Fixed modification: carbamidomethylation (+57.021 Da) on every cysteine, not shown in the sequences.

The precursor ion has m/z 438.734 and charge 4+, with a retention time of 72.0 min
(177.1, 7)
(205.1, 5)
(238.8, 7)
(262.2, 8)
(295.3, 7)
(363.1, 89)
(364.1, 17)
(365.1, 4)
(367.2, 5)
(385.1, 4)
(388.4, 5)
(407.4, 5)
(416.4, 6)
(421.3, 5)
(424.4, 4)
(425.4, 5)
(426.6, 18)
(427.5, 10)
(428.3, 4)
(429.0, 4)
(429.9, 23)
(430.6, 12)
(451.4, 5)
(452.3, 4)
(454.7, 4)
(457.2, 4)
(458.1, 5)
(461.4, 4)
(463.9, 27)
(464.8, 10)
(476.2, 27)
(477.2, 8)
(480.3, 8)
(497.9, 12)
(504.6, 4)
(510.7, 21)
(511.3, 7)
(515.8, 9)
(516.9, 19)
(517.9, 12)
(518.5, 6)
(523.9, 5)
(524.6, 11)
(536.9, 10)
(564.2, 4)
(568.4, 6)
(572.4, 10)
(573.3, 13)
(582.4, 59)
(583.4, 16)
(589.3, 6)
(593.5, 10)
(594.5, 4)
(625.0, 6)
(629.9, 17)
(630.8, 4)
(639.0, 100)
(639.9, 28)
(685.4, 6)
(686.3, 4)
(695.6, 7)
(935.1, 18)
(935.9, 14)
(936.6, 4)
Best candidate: GFGSDKESILELITSR
Confidence: 99%
Molecular formula: C76H126N20O27
Calculated monoisotopic mass: 1750.9101 Da
Intensity explained: 49%
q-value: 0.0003
Order not shown by the fragments: G1-F2, S4-I9, L10-E11, T14-R16
Fragment annotation: a2 = 177.1, b2 = 205.1, y2 or b3 = 262.2, y3 = 363.1, y3 isotope = 364.1, b9²⁺ = 461.4, b5 or y8-H2O²⁺ = 463.9, y4 = 476.2, y4 isotope = 477.2, y13³⁺ = 497.9, b11-H2O²⁺ = 573.3, b11²⁺ = 582.4, y5 = 589.3, b12-H2O²⁺ = 629.9, b12²⁺ = 639.0

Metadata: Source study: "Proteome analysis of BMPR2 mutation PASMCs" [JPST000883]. Source organism: Mus musculus. Sample details: material: pulmonary artery smooth muscle cells; genotype: BMPR2 mutant, PERK conditional knockout; treatment: hypoxia. Protease for the digest: trypsin. MS instrument: Orbitrap Fusion ETD. Fragments were measured at unit resolution, so match them within 0.5 m/z.